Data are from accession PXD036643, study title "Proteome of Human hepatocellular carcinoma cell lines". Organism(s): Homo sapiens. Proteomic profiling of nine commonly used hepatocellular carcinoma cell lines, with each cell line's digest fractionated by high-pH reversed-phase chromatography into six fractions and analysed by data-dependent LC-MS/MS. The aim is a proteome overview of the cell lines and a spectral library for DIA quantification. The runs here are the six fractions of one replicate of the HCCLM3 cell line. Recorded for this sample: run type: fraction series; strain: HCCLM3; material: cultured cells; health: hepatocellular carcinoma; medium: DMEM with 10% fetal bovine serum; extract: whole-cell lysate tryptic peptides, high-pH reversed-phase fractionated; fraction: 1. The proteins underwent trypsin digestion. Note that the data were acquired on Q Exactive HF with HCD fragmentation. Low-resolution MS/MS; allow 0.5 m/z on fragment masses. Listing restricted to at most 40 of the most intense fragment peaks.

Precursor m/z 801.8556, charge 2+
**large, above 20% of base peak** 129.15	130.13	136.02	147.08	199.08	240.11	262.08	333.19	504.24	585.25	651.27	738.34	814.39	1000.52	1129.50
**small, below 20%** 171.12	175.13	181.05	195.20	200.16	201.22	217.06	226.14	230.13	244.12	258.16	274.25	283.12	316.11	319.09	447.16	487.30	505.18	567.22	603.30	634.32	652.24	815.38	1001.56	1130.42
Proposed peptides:
#1 ESEKEWYFGNADK [99%]
Formula: C72H99N17O25 | Theoretical neutral mass: 1601.6998 Da | Mass error: -2.0 ppm | Species: Homo sapiens | Residues the ladder does not order: E1-S2, E3-K4
Annotated peaks: 147.08 = y1+, 262.08 = y2+, 333.19 = y3+, 447.16 = y4+, 504.24 = y5+, 651.27 = y6+, 814.39 = y7+, 1000.52 = y8+, 1129.50 = y9+, 217.06 = b2+, 603.30 = b5+, 129.15 = y1-H2O+, 244.12 = y2-H2O+, 316.11 = y3-NH3+, 487.30 = y5-NH3+, 634.32 = y6-NH3+, 199.08 = b2-H2O+, 585.25 = b5-H2O+, 136.02 = imm(Y), 652.24 = y6+ 13C, 815.38 = y7+ 13C, 1001.56 = y8+ 13C, 1130.42 = y9+ 13C